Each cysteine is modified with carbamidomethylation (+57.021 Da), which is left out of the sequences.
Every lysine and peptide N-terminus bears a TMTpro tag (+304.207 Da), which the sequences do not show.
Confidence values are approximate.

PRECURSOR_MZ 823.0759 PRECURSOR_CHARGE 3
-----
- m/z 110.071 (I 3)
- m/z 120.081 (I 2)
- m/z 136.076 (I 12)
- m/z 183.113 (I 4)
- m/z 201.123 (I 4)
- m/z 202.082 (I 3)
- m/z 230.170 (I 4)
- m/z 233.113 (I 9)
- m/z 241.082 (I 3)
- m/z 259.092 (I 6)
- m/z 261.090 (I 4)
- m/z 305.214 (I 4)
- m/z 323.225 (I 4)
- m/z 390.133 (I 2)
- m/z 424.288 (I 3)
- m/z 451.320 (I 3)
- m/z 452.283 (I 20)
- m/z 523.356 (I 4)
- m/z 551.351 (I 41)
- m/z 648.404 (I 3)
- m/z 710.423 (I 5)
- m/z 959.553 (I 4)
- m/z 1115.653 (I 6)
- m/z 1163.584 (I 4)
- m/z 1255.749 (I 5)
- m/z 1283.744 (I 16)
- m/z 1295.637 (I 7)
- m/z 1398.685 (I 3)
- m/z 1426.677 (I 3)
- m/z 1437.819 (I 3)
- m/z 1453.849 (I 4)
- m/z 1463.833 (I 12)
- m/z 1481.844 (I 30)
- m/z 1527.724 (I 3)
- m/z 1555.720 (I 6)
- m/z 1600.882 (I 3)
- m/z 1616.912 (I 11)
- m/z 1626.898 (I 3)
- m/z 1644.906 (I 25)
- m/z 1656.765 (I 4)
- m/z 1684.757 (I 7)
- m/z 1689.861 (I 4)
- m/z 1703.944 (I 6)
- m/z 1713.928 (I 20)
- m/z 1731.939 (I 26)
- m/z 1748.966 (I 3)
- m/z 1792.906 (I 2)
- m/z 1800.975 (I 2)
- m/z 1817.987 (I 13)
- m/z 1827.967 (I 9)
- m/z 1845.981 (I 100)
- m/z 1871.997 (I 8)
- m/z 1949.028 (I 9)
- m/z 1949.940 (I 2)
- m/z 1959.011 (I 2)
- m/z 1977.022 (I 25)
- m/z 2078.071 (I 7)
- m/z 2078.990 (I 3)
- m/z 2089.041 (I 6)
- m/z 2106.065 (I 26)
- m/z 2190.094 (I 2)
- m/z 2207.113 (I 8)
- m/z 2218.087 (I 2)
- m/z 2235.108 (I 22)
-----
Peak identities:
233.11	y2
452.28	b1
551.35	b2
648.40	b3
959.55	b6
1115.65	b7
1283.74	b9
1481.84	b11
1644.91	b12
1731.94	b13
1845.98	b14
1977.02	b15
2106.07	b16
2235.11	b17
1463.83	b11-H2O
1626.90	b12-H2O
1713.93	b13-H2O
1827.97	b14-H2O
1959.01	b15-H2O
2089.04	b16-NH3
2218.09	b17-NH3
424.29	a1
523.36	a2
1255.75	a9
1453.85	a11
1616.91	a12
1703.94	a13
1817.99	a14
1949.03	a15
2078.07	a16
2207.11	a17
202.08	int. SN
241.08	int. EE-H2O
259.09	int. EE
261.09	int. ME
390.13	int. MEE
120.08	imm. F
136.08	imm. Y
305.21	whole tag
Peptide: FVPPVDRPAPTYSNMEEVD - very strong
Molecular formula: C104[13C]7H168N24[15N]2O35S
Calculated mass: 2466.2062 Da
Precursor mass error: -0.1 ppm
Share of listed intensity explained: 84%
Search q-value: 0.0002
Species: Rattus norvegicus
Precursor neutral mass: 2466.206 Da
Stretches of unproven order: P4-D6, P8-A9, P10-T11, V18-D19

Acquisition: The analysed material came from Rattus norvegicus. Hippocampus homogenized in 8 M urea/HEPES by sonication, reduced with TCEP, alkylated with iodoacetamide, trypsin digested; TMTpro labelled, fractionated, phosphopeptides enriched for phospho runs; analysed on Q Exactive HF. Conditions of this sample: material: hippocampus; time: young adult (8 weeks old at start); tmt mix: ethanol gavage and water gavage rats; fraction: 22. Enzymatic digestion was performed using trypsin. Acquired on Q Exactive HF.